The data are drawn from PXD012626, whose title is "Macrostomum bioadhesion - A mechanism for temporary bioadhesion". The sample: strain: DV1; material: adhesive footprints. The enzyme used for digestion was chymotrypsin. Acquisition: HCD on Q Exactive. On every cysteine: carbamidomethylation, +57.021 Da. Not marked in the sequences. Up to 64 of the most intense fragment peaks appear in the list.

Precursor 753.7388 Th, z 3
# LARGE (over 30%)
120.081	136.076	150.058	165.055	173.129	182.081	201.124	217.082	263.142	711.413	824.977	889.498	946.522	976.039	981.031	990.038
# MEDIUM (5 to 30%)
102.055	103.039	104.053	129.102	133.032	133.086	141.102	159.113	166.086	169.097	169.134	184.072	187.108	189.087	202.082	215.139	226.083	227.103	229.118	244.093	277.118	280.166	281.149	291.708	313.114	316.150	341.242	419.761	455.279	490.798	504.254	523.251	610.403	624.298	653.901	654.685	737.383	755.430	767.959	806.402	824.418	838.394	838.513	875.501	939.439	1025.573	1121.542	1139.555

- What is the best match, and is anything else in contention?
  IIRNIVEAAAVRDINENSVY
Estimated probability: 99%

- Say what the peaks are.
  981.031 → b18-H2O++
136.076 → imm. Y
889.498 → b16++
182.081 → y1
824.977 → b15++
946.522 → b17++
990.038 → b18++
711.413 → b13++
281.149 → y2
838.394 → y7
102.055 → imm. E
838.513 → b7
610.403 → b5
767.959 → b14++
653.901 → b12++
419.761 → b7++
455.279 → b8++
490.798 → b9++